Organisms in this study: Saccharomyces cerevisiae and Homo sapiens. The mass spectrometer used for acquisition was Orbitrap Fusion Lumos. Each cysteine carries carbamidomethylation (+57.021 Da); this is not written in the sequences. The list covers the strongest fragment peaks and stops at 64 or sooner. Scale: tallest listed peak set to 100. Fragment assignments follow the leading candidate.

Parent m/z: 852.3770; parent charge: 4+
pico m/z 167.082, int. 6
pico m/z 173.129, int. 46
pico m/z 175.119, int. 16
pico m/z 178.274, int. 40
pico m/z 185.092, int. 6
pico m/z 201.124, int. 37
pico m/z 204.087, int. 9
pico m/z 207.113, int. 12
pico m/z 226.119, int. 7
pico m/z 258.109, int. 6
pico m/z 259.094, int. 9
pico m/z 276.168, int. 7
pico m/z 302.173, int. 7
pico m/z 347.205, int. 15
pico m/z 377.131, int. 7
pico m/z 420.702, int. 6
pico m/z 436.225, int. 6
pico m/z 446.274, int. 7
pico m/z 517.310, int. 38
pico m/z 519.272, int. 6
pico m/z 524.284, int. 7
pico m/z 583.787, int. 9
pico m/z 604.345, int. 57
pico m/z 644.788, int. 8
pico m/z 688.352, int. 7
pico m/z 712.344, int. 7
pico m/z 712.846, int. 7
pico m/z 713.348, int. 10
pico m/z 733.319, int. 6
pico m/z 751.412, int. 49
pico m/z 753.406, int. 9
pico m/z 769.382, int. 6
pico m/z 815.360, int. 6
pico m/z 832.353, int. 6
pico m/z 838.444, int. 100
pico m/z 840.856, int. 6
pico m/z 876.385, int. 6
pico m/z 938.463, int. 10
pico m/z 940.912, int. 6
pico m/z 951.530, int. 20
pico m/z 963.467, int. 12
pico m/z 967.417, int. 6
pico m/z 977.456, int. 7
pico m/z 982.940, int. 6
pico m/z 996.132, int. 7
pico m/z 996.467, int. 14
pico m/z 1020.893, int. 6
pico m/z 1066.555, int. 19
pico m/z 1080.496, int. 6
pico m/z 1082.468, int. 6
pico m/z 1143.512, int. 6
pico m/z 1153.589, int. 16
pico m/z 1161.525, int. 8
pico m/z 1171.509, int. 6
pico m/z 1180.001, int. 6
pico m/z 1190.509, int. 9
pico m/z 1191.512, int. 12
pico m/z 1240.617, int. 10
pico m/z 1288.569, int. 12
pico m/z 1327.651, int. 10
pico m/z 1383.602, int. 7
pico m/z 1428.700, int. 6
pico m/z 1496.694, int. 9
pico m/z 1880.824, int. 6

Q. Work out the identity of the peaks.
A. y1 +R 175.119, y2 +T 276.168, y3 +A 347.205, y5 +GI 517.310, y6 +S 604.345, y7 +F 751.412, y8 +S 838.444, y9 +I 951.530, y10 +D 1066.555, y11 +S 1153.589, y12 +S 1240.617, y13 +S 1327.651, y14 +T 1428.700, b2 +SL 201.124, b3 +T 302.173, b10 1082.468, b13 +TEA 1383.602, b14 +I 1496.694, b15(2+) +S[Phospho] 832.353, y19-H3PO4(2+) 963.467, b17-H3PO4(2+) 876.385, b18-H3PO4 1880.824, b18-H3PO4(2+) 940.912, a2 173.129, internal PS-H2O 167.082, internal PS 185.092, internal QE 258.109, internal SSSD 377.131

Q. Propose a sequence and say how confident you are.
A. SLTDPSQESHTEAIS[Phospho]DAETSSSDISFSGIATR
How sure: probable

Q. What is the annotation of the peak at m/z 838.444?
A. m/z 838.444: y8, the last 8 residues (SFSGIATR), charge 1+.